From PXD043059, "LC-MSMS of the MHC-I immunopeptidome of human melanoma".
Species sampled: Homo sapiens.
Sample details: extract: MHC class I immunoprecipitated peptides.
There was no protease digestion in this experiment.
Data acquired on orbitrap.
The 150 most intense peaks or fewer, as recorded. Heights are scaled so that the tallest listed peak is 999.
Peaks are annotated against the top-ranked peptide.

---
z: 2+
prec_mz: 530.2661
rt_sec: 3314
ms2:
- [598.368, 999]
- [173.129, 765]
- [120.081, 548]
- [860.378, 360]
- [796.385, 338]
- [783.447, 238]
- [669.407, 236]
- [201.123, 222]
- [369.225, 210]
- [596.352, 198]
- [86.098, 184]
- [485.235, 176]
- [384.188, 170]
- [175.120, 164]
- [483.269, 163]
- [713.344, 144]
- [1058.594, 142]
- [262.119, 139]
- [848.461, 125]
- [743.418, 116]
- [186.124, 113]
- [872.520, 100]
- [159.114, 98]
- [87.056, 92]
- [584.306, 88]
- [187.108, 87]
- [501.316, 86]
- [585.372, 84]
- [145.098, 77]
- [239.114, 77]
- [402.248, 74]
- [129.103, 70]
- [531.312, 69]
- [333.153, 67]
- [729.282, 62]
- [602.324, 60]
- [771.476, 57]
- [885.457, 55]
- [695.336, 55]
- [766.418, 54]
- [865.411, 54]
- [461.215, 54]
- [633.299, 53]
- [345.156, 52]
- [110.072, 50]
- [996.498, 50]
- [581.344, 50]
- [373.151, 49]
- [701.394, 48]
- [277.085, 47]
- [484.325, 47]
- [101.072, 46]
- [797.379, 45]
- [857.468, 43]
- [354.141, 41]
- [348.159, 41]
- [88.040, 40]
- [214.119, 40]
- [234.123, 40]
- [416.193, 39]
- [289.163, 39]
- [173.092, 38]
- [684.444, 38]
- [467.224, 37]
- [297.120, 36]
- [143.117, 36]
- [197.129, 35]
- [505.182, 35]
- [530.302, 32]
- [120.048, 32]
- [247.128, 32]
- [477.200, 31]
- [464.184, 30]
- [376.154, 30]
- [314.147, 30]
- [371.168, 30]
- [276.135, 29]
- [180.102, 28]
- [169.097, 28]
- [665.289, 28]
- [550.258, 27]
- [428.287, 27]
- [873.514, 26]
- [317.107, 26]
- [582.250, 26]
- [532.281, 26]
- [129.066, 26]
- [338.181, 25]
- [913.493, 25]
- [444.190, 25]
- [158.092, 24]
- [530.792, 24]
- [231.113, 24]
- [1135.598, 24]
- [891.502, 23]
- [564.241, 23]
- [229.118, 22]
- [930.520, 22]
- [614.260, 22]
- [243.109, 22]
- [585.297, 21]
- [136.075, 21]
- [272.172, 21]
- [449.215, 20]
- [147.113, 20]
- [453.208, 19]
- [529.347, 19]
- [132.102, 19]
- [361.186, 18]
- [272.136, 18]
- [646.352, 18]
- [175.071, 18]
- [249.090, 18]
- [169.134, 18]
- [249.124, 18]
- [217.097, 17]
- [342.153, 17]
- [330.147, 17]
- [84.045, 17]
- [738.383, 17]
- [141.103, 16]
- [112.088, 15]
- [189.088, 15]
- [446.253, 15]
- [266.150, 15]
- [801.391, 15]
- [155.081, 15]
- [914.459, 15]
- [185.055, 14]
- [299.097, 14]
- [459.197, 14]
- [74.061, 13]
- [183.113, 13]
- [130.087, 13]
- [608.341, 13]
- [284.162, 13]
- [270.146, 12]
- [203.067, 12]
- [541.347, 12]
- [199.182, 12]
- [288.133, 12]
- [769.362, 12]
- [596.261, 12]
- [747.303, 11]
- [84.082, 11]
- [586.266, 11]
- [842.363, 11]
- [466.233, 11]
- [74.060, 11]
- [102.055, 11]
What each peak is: y1 +R (175.12) | y2 +P (272.17) | y3 +P (369.23) | y4 +N (483.27) | y5 +L (596.35) | y6 +F (743.42) | y7 +N (857.47) | b2 +DS (203.07) | b3 +N (317.11) | b4 +F (464.18) | y1-NH3 (158.09) | b2-H2O (185.06) | b3-H2O (299.10) | a1 (88.04) | a2 (175.07) | imm L/I (86.10) | imm N (87.06) | imm R-NH3 (112.09) | imm F (120.08)
Peptide: DSNFLNPPR - very strong, 99%
Modified residues: none | Calculated monoisotopic mass: 1058.5145 Da | Precursor error: +3.0 ppm | Stretches of unproven order: D1-S2
Looks chimeric with: GAFNAPVINR/2 at m/z 529.79, with b2 (129.07) | b3 (276.14) | y2 (289.16) | y3 (402.25) | b5 (461.22) | y4 (501.32) | y5 (598.37) | y6 (669.41) | y7 (783.45) | y8 (930.52)